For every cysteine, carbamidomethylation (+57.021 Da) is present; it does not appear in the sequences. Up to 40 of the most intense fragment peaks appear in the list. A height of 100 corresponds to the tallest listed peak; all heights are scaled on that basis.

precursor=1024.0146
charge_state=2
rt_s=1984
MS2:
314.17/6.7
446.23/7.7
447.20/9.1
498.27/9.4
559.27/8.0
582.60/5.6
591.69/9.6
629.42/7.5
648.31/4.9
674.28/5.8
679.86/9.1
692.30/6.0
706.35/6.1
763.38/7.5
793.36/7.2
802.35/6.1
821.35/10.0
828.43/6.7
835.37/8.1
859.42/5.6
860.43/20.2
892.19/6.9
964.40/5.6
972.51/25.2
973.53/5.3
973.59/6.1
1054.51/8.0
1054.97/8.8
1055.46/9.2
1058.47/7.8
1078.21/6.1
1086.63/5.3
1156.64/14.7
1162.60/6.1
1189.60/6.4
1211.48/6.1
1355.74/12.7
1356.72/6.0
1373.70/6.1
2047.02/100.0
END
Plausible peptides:
1) M[Oxidation]LTQSDGAAAILPSQTAAER: good, 90%
Modified residues: oxidation on M1
Elemental formula: C84H143N25O32S
Calculated monoisotopic mass: 2046.0052 Da
Mass error: +4.6 ppm
Explained intensity: 46%
Backbone bonds with an ion: 5 of 19
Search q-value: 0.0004
Protein match: LPS export ABC transporter periplasmic protein LptC (CCNA_01226, A0A0H3C7M2)
Taxon: Caulobacter vibrioides
Neutral mass: 2046.015 Da
Residues whose order the peaks leave open: M1-D6, G7-A9, A10-I11, P13-T16, A17-R20
Ions assigned:
y4: 446.23
b6-H2O: 674.28
b6: 692.30
b8-H2O: 802.35
y8: 859.42
y9: 972.51
b11-NH3: 1058.47
y11: 1156.64
y14: 1355.74
precursor: 2047.02

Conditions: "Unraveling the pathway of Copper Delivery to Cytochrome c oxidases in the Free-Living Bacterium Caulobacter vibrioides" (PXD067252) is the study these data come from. The origin of the sample is Caulobacter vibrioides NA1000. Experimental condition: strain: NA1000; material: whole cells. Cleavage enzyme: trypsin. Instrument = timsTOF Pro.